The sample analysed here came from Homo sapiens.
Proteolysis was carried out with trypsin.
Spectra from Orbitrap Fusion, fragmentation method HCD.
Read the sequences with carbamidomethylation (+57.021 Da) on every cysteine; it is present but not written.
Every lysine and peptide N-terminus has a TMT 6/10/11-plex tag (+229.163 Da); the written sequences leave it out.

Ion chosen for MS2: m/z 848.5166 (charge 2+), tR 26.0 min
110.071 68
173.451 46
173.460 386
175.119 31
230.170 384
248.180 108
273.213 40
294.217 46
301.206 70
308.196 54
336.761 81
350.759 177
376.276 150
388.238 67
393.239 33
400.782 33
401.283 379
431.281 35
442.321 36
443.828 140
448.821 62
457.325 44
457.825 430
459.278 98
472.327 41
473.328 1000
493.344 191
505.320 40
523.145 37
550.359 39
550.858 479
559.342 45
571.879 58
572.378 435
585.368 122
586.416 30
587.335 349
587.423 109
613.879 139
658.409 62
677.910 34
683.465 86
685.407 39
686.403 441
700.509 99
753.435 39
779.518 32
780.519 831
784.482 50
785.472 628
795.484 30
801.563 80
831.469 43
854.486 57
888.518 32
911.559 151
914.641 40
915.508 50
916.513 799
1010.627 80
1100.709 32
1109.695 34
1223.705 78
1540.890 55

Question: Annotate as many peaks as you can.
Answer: 230.170: tag ion | 273.213: a1 | 301.206: b1 | 308.196: int. PPI | 376.276: y1 | 388.238: b2 | 431.281: a3 | 459.278: b3 | 473.328: y2 | 559.342: a4 | 586.416: y3 | 587.335: b4 | 658.409: a5 | 683.465: y4 | 686.403: b5 | 780.519: y5 | 785.472: b6 | 888.518: a7 | 911.559: y6 | 916.513: b7 | 1010.627: y7 | 1109.695: y8 | 1223.705: b10

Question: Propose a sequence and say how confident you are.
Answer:
#1 ASAQVVMPPIPK 99%

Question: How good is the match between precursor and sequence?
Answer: Expected m/z 848.5152; deviation +1.6 ppm.

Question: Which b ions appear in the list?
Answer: b1, b2, b3, b4, b5, b6, b7 and b10.

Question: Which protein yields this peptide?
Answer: Protein FAM78A (FAM78A, Q5JUQ0), residues 71 to 82.